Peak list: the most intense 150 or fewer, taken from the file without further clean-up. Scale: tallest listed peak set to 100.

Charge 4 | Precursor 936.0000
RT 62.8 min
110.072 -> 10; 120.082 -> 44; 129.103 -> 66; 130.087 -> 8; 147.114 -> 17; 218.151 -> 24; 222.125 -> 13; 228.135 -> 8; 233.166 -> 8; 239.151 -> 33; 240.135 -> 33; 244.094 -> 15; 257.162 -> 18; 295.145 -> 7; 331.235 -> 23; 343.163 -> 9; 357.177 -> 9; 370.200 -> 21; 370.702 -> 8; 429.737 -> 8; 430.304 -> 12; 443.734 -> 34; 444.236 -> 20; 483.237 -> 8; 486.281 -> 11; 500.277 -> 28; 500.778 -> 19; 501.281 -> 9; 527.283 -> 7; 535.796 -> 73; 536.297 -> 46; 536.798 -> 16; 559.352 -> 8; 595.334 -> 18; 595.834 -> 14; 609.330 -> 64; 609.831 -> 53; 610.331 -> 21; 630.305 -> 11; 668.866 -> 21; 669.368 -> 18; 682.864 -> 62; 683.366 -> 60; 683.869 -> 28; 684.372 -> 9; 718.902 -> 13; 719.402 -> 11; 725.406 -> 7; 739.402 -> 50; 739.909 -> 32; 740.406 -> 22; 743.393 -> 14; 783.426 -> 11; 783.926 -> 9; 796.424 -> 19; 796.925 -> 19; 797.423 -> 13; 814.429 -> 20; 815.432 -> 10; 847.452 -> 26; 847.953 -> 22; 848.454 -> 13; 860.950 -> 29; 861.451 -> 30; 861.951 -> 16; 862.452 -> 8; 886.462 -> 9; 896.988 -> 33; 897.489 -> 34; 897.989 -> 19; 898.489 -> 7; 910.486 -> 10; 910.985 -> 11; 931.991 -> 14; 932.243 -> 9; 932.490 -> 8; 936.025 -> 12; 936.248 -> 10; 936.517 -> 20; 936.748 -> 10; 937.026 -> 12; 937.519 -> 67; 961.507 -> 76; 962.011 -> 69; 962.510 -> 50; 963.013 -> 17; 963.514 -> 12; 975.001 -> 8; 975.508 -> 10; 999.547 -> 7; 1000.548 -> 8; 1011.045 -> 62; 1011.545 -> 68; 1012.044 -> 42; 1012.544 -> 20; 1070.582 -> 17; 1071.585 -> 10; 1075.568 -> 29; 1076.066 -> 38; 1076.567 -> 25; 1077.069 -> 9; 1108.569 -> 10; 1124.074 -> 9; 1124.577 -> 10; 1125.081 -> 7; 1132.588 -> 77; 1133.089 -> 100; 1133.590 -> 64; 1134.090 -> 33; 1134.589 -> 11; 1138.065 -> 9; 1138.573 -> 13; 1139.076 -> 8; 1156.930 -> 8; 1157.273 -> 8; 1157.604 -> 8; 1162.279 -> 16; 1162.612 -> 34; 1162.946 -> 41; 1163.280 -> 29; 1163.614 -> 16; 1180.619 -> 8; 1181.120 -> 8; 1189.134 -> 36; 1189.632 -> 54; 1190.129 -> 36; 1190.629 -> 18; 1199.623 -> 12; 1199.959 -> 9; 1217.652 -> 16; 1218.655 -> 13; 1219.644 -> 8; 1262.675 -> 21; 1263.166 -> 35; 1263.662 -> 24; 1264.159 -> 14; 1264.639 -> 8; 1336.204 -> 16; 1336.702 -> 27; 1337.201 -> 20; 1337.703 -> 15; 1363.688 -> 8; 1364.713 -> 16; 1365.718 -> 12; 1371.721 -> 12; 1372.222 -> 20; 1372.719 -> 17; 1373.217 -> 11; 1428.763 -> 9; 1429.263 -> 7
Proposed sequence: KQPFTHFLAFFLNEVEVQEGFLRFQEEVLAK (near certain)
PTMs: none
Share of listed intensity explained: 83%
Bonds covered: 20 of 30
Source protein: Activating signal cointegrator 1 complex subunit 1 (ASCC1, Q8N9N2)
Protein positions: 158-188
Observed mass: 3739.971 Da
Ion assignments: 110.072 = immonium H, 120.082 = immonium F, 129.103 = y1-H2O, 130.087 = y1-NH3, 147.114 = y1, 218.151 = y2, 228.135 = int(LN), 239.151 = b2-H2O, 240.135 = b2-NH3, 244.094 = int(NE), 257.162 = b2, 295.145 = int(FF), 331.235 = y3, 343.163 = int(NEV), 357.177 = int(LNE), 370.200 = b6 2+, 370.702 = b6 2+ isotope, 430.304 = y4, 443.734 = b7 2+, 444.236 = b7 2+ isotope, 483.237 = int(PFTH), 500.277 = b8 2+, 500.778 = b8 2+ isotope, 501.281 = b8 2+ 2nd isotope, 527.283 = b9-NH3 2+, 535.796 = b9 2+, 536.297 = b9 2+ isotope, 536.798 = b9 2+ 2nd isotope, 559.352 = y5, 609.330 = b10 2+, 609.831 = b10 2+ isotope, 610.331 = b10 2+ 2nd isotope, 630.305 = int(PFTHF), 682.864 = b11 2+, 683.366 = b11 2+ isotope, 683.869 = b11 2+ 2nd isotope, 684.372 = b11 2+ 3rd isotope, 718.902 = y12 2+, 719.402 = y12 2+ isotope, 743.393 = int(PFTHFL), 783.426 = y13 2+, 783.926 = y13 2+ isotope, 796.424 = b13 2+, 796.925 = b13 2+ isotope, 797.423 = b13 2+ 2nd isotope, 847.452 = y14 2+, 847.953 = y14 2+ isotope, 848.454 = y14 2+ 2nd isotope, 860.950 = b14 2+, 861.451 = b14 2+ isotope, 861.951 = b14 2+ 2nd isotope, 862.452 = b14 2+ 3rd isotope, 886.462 = b7, 896.988 = y15 2+, 897.489 = y15 2+ isotope, 897.989 = y15 2+ 2nd isotope, 898.489 = y15 2+ 3rd isotope, 910.486 = b15 2+, 910.985 = b15 2+ isotope, 961.507 = y16 2+, 962.011 = y16 2+ isotope, 962.510 = y16 2+ 2nd isotope, 963.013 = y16 2+ 3rd isotope, 975.001 = b16 2+, 975.508 = b16 2+ isotope, 999.547 = b8, 1000.548 = b8 isotope, 1011.045 = y17 2+, 1011.545 = y17 2+ isotope, 1012.044 = y17 2+ 2nd isotope, 1012.544 = y17 2+ 3rd isotope, 1070.582 = b9, 1071.585 = b9 isotope, 1075.568 = y18 2+, 1076.066 = y18 2+ isotope, 1076.567 = y18 2+ 2nd isotope, 1077.069 = y18 2+ 3rd isotope, 1124.074 = y19-NH3 2+, 1124.577 = y19-NH3 2+ isotope, 1125.081 = y19-NH3 2+ 2nd isotope, 1132.588 = y19 2+, 1133.089 = y19 2+ isotope, 1133.590 = y19 2+ 2nd isotope, 1134.090 = y19 2+ 3rd isotope, 1162.279 = y29 3+, 1162.612 = y29 3+ isotope, 1162.946 = y29 3+ 2nd isotope, 1163.280 = y29 3+ 3rd isotope, 1180.619 = y20-NH3 2+, 1181.120 = y20-NH3 2+ isotope, 1189.134 = y20 2+, 1189.632 = y20 2+ isotope, 1190.129 = y20 2+ 2nd isotope, 1190.629 = y20 2+ 3rd isotope, 1217.652 = b10, 1218.655 = b10 isotope, 1262.675 = y21 2+, 1263.166 = y21 2+ isotope, 1263.662 = y21 2+ 2nd isotope, 1264.159 = y21 2+ 3rd isotope, 1336.204 = y22 2+, 1336.702 = y22 2+ isotope, 1337.201 = y22 2+ 2nd isotope, 1337.703 = y22 2+ 3rd isotope, 1364.713 = b11, 1365.718 = b11 isotope, 1371.721 = y23 2+, 1372.222 = y23 2+ isotope, 1372.719 = y23 2+ 2nd isotope, 1373.217 = y23 2+ 3rd isotope

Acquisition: This sample is of Homo sapiens origin. The digest was prepared with trypsin. The fragmentation method was HCD.